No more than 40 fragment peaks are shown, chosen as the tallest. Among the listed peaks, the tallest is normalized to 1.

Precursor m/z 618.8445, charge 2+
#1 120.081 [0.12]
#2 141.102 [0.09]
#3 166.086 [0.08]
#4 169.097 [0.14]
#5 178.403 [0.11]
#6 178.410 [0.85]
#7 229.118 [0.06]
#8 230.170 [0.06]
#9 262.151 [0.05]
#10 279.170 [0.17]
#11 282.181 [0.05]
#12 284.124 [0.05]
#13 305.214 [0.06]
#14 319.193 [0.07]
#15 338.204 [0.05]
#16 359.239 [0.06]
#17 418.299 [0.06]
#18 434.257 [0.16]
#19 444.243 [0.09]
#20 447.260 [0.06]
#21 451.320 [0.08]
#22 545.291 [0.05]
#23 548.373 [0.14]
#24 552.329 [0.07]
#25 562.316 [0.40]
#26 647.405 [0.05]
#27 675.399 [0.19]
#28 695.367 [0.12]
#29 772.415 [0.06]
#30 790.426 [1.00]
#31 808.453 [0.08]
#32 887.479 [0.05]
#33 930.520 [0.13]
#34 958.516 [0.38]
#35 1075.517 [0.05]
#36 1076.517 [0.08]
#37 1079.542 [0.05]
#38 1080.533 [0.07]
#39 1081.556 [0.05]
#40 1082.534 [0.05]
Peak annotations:
166.086 → y1
279.170 → y2
447.260 → y4
434.257 → b1
562.316 → b2
675.399 → b3
790.426 → b4
887.479 → b5
958.516 → b6
545.291 → b2-NH3
772.415 → b4-H2O
647.405 → a3
930.520 → a6
141.102 → PA-CO internal
169.097 → PA internal
229.118 → ID internal
282.181 → PAL internal
284.124 → DPA internal
120.081 → imm. F
305.214 → cleaved tag
Putative peptide: (+304.21)-EQIDPALF
Estimated confidence: 99%
Other contenders: n/a
Calculated mass: 1235.6722 Da; Error: +1.8 ppm; Share of listed intensity explained: 60%; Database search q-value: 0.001; Neutral mass: 1235.674 Da; Order not shown by the fragments: none

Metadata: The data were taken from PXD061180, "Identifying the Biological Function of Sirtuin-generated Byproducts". organism=Homo sapiens. Recorded for this sample: strain: HCT116; material: cell lysate; extract: soluble fraction after 48-58 °C heat gradient; multiplexed treatments: water control, O-acetyl-ADP-ribose, ADP-ribose, nicotinamide, NAD, AMP (1 mM each). Proteolysis was carried out with trypsin. Acquisition details: instrument Orbitrap Fusion Lumos, fragmentation HCD.